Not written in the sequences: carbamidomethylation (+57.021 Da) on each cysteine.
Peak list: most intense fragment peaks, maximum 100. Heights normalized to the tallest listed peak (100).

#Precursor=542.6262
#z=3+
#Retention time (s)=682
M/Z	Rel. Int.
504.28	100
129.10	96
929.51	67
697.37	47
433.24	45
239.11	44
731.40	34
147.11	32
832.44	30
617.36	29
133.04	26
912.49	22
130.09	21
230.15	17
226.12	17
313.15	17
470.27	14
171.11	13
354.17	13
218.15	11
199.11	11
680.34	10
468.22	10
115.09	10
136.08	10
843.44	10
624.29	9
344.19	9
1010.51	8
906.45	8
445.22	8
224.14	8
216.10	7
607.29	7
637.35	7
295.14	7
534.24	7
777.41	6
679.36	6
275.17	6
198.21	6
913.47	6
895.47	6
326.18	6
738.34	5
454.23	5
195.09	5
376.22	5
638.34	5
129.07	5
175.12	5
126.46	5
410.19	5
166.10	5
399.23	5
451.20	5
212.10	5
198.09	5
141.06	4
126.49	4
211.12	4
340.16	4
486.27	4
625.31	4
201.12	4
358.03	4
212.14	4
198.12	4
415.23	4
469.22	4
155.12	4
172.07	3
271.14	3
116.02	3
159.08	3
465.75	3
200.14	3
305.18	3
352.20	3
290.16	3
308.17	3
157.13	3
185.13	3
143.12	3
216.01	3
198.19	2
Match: TKNPQGAPTNLAGTGAK [near certain, 99%]
Precursor mass error: +2.1 ppm; Cleavages seen: 12 of 16; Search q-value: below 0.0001; Observed mass: 1624.857 Da; Order not shown by the fragments: T1-K2, P4-A7
Marked peaks: 129.07 GA internal | 129.10 y1-H2O | 130.09 y1-NH3 | 141.06 GT-H2O internal | 147.11 y1 | 157.13 LA-CO internal | 159.08 GT internal | 171.11 PT-CO internal | 185.13 LA internal | 198.09 TN-H2O internal | 198.12 PQ-CO internal | 199.11 PT internal | 200.14 y2-H2O | 201.12 y2-NH3 | 212.10 NP internal | 212.14 b2-H2O | 216.10 TN internal | 218.15 y2 | 226.12 PQ internal | 230.15 b2 | 275.17 y3 | 295.14 PTN-H2O internal | 313.15 PTN internal | 326.18 b3-H2O | 340.16 NPQ internal | 344.19 b3 | 354.17 PQGA internal | 376.22 y4 | 415.23 y5-H2O | 433.24 y5 | 486.27 y6-H2O | 504.28 y6 | 617.36 y7 | 679.36 b7-H2O | 680.34 b7-NH3 | 697.37 b7 | 731.40 y8 | 832.44 y9 | 895.47 b9 | 912.49 y10-NH3 | 929.51 y10

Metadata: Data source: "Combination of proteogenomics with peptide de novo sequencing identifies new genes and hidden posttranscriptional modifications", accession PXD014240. Species: Sordaria macrospora. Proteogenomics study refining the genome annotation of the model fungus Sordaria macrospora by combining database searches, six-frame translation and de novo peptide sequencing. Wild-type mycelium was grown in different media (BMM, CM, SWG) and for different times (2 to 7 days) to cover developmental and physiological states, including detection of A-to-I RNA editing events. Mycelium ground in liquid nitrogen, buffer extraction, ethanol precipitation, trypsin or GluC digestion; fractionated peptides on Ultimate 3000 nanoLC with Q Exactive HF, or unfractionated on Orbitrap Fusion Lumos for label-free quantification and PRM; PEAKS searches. The sample: strain: R19027 (wild type); genotype: wild type; genome: PRJNA391581; material: mycelium; time: 7 days; medium: BMM liquid medium; method: trypsin digestion, pH 8. The peptides come from proteins digested with trypsin.